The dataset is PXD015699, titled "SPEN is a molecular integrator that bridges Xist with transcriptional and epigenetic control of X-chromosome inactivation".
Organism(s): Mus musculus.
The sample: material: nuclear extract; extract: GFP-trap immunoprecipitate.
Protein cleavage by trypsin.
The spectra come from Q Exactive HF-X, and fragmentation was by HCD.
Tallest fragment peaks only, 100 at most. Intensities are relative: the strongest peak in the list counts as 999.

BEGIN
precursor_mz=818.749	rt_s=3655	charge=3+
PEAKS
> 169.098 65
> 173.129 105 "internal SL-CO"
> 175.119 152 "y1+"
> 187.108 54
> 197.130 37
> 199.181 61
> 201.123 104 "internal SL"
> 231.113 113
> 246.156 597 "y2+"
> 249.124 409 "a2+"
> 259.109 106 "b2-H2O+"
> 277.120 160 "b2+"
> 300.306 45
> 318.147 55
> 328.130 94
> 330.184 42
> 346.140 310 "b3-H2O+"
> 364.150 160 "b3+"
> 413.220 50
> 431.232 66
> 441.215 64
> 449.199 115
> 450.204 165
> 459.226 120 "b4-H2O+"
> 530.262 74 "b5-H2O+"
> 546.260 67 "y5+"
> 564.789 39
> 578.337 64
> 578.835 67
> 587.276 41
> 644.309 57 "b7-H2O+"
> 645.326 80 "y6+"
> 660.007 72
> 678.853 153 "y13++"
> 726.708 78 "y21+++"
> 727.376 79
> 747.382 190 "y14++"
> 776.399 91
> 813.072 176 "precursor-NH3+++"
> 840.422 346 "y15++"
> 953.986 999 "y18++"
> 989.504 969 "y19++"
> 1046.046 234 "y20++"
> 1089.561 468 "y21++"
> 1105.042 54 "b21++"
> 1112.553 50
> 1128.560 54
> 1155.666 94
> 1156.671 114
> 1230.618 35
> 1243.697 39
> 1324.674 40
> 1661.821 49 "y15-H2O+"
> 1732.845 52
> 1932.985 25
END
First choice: EFSLAGGIWHGRAEGLQVGQDAR
Est. probability: 0.99
Competing matches: none close
PTMs: none | Molecular formula: C107H164N34O33 | Intensity explained: 76% | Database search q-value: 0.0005 | Precursor neutral mass: 2453.225 Da | Residues whose order the peaks leave open: E1-F2, G6-I8, G11-Q17, G19-D21